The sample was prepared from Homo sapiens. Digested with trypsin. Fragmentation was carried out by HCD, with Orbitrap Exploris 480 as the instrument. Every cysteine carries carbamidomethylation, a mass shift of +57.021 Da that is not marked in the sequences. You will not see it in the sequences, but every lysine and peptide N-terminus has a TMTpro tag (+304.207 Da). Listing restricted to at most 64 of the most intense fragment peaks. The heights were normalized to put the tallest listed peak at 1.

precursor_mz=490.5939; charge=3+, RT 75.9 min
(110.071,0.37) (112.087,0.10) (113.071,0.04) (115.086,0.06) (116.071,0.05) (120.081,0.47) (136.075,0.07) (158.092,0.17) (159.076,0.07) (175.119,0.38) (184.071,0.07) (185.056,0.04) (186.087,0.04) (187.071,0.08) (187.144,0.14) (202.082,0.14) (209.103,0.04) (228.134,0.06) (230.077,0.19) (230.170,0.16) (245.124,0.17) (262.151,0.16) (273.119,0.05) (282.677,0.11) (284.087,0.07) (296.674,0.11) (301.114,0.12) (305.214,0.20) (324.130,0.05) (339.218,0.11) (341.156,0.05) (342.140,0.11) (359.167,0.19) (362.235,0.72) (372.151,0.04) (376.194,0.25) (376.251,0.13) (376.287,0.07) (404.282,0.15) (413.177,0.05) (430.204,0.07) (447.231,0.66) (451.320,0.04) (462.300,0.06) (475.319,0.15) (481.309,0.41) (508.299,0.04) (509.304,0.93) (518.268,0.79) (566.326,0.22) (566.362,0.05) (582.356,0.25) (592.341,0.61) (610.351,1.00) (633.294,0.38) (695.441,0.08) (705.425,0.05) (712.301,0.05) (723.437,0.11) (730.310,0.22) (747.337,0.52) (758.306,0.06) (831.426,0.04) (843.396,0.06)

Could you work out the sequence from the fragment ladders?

Given a precursor m/z of 490.5939 and a charge of 3+, the neutral mass equals 1468.760 Da.

Starting from water plus a proton (19.018), the y series reads from the C-terminus:
y1 175.119: +156.101 = R
y2 262.151: +87.032 = S
y3 376.194: +114.043 = N
y4 447.231: +71.037 = A
y5 518.268: +71.037 = A
y6 633.294: +115.026 = D
y7 747.337: +114.043 = N
MH+ minus the last y ion: 722.43 = residues left unassigned

b series, read from the N-terminus, beginning at a proton (1.007):
b1 362.235: +361.228 = G with the terminal +304.21
b2 509.304: +147.069 = F
b3 610.351: +101.047 = T
b4 723.437: +113.086 = L/I

GFTLNDAANSR is the matched peptide, and its calculated mass is 1468.759 Da. Note that the steps do not separate L from I.

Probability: 0.99
Assignments:
175.12 y1
262.15 y2
376.19 y3
447.23 y4
518.27 y5
633.29 y6
747.34 y7
362.24 b1
509.30 b2
610.35 b3
723.44 b4
158.09 y1-NH3
245.12 y2-NH3
359.17 y3-NH3
430.20 y4-NH3
730.31 y7-NH3
843.40 y8-NH3
592.34 b3-H2O
705.43 b4-H2O
481.31 a2
582.36 a3
695.44 a4
159.08 internal DA-CO
184.07 internal NS-H2O
186.09 internal AN
187.07 internal DA
202.08 internal NS
228.13 internal LN
230.08 internal ND
273.12 internal ANS
301.11 internal NDA
372.15 internal NDAA
112.09 R-NH3 immonium
120.08 F immonium
305.21 whole tag